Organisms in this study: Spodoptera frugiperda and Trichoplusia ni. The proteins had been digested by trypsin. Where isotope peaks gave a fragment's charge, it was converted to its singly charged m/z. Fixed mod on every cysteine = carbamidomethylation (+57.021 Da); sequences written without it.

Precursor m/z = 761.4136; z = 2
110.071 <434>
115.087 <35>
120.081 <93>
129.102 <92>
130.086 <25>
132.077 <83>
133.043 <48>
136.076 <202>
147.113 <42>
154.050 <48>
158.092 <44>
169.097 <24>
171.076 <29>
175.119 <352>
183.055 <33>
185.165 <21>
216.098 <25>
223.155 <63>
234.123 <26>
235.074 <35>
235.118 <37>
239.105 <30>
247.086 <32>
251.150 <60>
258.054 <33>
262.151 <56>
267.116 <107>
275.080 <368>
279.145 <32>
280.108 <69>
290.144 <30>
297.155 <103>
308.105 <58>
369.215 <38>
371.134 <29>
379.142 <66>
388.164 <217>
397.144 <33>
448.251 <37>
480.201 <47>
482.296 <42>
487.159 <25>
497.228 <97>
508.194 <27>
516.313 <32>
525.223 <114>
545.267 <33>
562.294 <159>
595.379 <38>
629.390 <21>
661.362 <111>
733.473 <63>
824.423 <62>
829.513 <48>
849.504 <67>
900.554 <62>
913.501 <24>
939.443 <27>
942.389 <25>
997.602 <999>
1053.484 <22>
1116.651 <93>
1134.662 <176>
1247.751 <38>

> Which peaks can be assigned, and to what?
ion	m/z
y1	175.119
y2	290.144
y4	516.313
y7	829.513
y8	900.554
y9	997.602
y10	1134.662
y11	1247.751
b2	275.080
b3	388.164
b4	525.223
y1-17	158.092
y10-18	1116.651
b2-17	258.054
b3-17	371.134
b4-17	508.194
a2	247.086
a4	497.228
int. PA	169.097
int. LH-28	223.155
int. HP	235.118
int. LH	251.150
int. PASL	369.215
int. PASLI	482.296
int. PASLIL	595.379
imm(H)	110.071
imm(C(cam))	133.043

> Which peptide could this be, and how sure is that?
NCLHPASLILIDR (almost certain, 99%)

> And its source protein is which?
SFRICE_015326 (SFRICE_015326, A0A2H1V2I0, Spodoptera frugiperda), residues 247 to 259; number of other genes with the same peptide: 1.

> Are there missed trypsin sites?
The peptide contains none.

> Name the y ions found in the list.
y1, y2, y4, y7, y8, y9, y10 and y11.

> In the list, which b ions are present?
b2, b3 and b4.